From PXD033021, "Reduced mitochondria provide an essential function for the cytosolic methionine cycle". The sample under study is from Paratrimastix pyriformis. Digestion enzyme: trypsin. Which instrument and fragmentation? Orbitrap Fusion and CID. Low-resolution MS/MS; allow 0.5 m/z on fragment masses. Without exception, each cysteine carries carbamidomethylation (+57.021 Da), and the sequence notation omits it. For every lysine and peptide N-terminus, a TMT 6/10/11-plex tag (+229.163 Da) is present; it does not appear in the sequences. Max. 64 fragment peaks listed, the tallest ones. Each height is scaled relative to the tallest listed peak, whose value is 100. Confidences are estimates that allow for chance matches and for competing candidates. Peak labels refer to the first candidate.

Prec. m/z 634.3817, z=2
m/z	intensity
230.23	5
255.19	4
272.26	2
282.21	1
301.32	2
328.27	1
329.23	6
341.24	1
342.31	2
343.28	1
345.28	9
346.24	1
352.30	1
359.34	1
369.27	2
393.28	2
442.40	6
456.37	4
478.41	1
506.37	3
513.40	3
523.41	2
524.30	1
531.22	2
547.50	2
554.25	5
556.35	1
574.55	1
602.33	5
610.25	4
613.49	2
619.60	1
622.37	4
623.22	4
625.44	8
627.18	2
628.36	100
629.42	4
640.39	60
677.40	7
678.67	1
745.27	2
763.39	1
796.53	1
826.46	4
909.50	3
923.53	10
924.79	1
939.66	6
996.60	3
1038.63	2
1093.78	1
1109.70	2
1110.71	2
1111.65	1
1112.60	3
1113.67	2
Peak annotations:
mz,ion
640.39,y6
826.46,y8
939.66,y9
329.23,b1
442.40,b2
513.40,b3
628.36,b4
909.50,b7
996.60,b8
255.19,y2-NH3
622.37,y6-H2O
610.25,b4-H2O
625.44,precursor-H2O^2
629.42,b4+i
Candidate peptides: {"VLADPALSPR": "confident"}
Mods: only the fixed ones
Mass error: -0.8 ppm
Explained intensity: 67%
Precursor neutral mass: 1266.749 Da